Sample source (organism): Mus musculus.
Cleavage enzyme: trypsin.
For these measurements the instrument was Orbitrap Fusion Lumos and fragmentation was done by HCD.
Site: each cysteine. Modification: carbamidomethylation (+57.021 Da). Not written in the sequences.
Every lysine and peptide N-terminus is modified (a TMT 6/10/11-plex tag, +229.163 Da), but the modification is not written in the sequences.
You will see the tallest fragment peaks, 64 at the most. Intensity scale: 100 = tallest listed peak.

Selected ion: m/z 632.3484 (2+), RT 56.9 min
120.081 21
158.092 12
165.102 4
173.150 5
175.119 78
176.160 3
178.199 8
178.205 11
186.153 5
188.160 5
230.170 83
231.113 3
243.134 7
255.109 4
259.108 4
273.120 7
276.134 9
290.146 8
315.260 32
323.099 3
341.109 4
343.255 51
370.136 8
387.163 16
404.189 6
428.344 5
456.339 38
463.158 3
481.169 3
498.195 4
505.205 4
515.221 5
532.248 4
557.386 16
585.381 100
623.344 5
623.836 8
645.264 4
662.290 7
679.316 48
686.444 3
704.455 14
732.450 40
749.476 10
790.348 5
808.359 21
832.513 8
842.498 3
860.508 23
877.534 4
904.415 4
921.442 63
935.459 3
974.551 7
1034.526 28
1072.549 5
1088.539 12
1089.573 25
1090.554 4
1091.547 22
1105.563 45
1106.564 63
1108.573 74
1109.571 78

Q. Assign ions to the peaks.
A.
175.119 y1 +R
290.146 y2 +D
404.189 y3 +N
532.248 y4 +Q
679.316 y5 +F
808.359 y6 +E
921.442 y7 +L
343.255 b1 +L
456.339 b2 +L
585.381 b3 +E
732.450 b4 +F
860.508 b5 +Q
974.551 b6 +N
1089.573 b7 +D
158.092 y1-NH3
273.120 y2-NH3
387.163 y3-NH3
515.221 y4-NH3
662.290 y5-NH3
790.348 y6-H2O
904.415 y7-NH3
842.498 b5-H2O
1072.549 b7-NH3
315.260 a1
428.344 a2
557.386 a3
704.455 a4
832.513 a5
623.344 precursor-H2O++
623.836 precursor-NH3++
243.134 internal LE
276.134 internal FQ
505.205 internal FQND
120.081 imm F
230.170 intact tag

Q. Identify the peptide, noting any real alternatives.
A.
1. LLEFQNDR, probability 0.99

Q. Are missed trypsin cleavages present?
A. There are none.

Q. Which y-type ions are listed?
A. y1, y2, y3, y4, y5, y6 and y7.